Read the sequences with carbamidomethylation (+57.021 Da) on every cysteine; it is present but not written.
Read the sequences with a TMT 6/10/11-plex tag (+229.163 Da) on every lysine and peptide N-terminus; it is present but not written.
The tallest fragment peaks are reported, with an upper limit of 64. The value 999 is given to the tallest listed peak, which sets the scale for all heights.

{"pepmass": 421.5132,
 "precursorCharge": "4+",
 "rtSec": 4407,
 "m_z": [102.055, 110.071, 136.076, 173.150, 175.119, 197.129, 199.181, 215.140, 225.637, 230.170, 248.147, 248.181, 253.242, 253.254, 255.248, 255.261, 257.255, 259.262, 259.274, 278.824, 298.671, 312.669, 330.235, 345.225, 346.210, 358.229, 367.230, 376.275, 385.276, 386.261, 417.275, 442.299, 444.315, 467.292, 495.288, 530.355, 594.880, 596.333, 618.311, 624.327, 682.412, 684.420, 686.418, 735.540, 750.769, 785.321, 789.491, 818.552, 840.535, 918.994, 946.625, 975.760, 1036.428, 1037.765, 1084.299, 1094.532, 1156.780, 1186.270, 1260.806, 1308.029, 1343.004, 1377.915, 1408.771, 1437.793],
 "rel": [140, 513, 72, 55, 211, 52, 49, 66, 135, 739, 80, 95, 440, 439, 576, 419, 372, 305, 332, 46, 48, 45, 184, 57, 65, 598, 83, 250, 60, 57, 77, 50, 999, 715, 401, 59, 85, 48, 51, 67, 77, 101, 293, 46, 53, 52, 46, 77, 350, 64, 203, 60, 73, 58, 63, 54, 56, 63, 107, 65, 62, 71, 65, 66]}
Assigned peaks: 175.119 y1 +R | 417.275 y5^2+ | 946.625 y6 +I | 530.355 y7^2+ +I | 594.880 y8^2+ +E | 358.229 b1 +Q | 495.288 b2 +H | 248.147 b2^2+ | 624.327 b3 +E | 312.669 b3^2+ | 330.235 a1 | 467.292 a2 | 596.333 a3 | 102.055 E immonium | 110.071 H immonium | 230.170 intact tag
Peptide candidates:
#1 QHEIISTLKR (secure, 99%)
Modified residues: only the fixed ones | Precursor mass error: -0.5 ppm | Explained intensity: 37% | Bonds covered: 6 of 9 | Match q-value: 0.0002 | Neutral mass: 1682.024 Da

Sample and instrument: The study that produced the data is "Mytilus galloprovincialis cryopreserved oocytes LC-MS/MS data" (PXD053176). Sample origin: Mytilus galloprovincialis. Sample details: material: oocytes; multiplexed conditions: seawater control, DMSO 1.5 M, ethylene glycol 1.5 M, each cryoprotectant with flash freezing or monitored slow freezing; fraction: 6. Proteolytic enzyme: trypsin. Instrument | LTQ Orbitrap Elite.